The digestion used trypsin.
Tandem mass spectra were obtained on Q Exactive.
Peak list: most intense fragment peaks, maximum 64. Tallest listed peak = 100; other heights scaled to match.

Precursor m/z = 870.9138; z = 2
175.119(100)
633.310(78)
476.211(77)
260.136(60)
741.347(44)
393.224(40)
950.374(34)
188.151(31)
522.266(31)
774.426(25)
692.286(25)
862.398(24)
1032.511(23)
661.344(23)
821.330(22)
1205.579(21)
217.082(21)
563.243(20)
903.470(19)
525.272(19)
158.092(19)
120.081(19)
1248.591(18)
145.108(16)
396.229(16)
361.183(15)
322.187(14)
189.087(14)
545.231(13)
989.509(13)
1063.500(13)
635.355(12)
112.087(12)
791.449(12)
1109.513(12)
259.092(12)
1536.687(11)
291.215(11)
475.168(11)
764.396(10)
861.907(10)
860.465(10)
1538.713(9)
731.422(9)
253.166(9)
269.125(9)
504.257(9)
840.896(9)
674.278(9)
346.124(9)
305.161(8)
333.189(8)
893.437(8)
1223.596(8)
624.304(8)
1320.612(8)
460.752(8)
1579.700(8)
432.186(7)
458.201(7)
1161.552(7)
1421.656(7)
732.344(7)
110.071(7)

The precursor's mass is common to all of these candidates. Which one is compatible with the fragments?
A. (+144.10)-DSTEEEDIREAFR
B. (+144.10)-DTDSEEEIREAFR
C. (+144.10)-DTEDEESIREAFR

Candidate B. Compare the matched b and y ions: 9 for A, 17 for B and 11 for C.

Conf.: secure
Ions assigned: {"175.119": "y1", "322.187": "y2", "393.224": "y3", "522.266": "y4", "791.449": "y6", "396.229": "y6++", "460.752": "y7++", "525.272": "y8++", "633.310": "y10++", "741.347": "y12++", "260.136": "b1", "361.183": "b2", "476.211": "b3", "563.243": "b4", "692.286": "b5", "821.330": "b6", "950.374": "b7", "158.092": "y1-NH3", "305.161": "y2-NH3", "504.257": "y4-H2O", "661.344": "y5-NH3", "774.426": "y6-NH3", "903.470": "y7-NH3", "1032.511": "y8-NH3", "1161.552": "y9-NH3", "1248.591": "y10-NH3", "624.304": "y10-H2O++", "732.344": "y12-H2O++", "458.201": "b3-H2O", "545.231": "b4-H2O", "674.278": "b5-H2O", "333.189": "a2", "861.907": "p-H2O++", "862.398": "p-NH3++", "189.087": "int. TD-CO", "217.082": "int. TD", "259.092": "int. EE", "346.124": "int. SEE", "475.168": "int. SEEE", "112.087": "Imm-R-NH3", "120.081": "Imm-F", "145.108": "intact tag"}